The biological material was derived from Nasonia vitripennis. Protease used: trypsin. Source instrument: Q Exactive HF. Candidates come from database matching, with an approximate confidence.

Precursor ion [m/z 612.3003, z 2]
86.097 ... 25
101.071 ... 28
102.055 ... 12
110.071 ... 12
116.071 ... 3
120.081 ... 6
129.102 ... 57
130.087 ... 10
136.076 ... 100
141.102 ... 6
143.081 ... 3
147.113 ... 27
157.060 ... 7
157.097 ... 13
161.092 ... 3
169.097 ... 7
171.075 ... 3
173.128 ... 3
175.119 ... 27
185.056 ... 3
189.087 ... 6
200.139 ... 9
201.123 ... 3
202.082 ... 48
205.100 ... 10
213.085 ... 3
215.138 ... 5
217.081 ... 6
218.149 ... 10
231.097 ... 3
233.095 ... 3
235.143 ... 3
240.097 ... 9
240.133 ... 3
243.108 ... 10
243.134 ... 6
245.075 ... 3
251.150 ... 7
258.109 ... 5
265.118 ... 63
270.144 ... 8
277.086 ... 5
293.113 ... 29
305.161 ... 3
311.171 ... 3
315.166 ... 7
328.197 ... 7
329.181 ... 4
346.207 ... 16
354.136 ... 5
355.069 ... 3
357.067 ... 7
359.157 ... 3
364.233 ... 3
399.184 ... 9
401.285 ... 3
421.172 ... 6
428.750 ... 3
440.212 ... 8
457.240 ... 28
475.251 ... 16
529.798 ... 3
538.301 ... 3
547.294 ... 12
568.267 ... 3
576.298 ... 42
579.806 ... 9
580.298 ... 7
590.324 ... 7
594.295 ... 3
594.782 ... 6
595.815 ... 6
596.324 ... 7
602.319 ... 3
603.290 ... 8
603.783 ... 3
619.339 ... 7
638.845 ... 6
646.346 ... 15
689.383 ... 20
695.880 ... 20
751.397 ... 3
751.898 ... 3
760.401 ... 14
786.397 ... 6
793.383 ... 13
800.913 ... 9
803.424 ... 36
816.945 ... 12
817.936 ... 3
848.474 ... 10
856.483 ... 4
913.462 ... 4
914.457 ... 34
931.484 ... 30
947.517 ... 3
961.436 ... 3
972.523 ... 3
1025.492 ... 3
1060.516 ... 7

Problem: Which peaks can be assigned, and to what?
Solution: 147.11 = y1 | 218.15 = y2 | 346.21 = y3 | 475.25 = y4 | 576.30 = y5 | 689.38 = y6 | 803.42 = y7 | 931.48 = y8 | 1060.52 = y9 | 293.11 = b2 | 421.17 = b3 | 129.10 = y1-18 | 130.09 = y1-17 | 200.14 = y2-18 | 201.12 = y2-17 | 328.20 = y3-18 | 329.18 = y3-17 | 457.24 = y4-18 | 786.40 = y7-17 | 914.46 = y8-17 | 265.12 = a2 | 603.29 = precursor-18(2+) | 603.78 = precursor-17(2+) | 213.09 = int(TE-18) | 215.14 = int(LT) | 231.10 = int(TE) | 240.10 = int(EQ-18) | 243.11 = int(QN) | 258.11 = int(EQ) | 359.16 = int(TEQ) | 86.10 = Imm-L/I | 101.07 = Imm-Q | 102.06 = Imm-E | 136.08 = Imm-Y

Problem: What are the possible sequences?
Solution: YEQNLTEQAK
ID confidence: almost certain, 99%

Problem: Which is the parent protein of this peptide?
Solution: Arf-GAP domain-containing protein (100119166, A0A7M7IPK8), residues 304 to 313.

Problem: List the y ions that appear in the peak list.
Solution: y1, y2, y3, y4, y5, y6, y7, y8 and y9.

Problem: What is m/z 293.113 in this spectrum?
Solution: Assignment for m/z 293.113: b2, i.e. the first 2 residues (YE), charge 1+.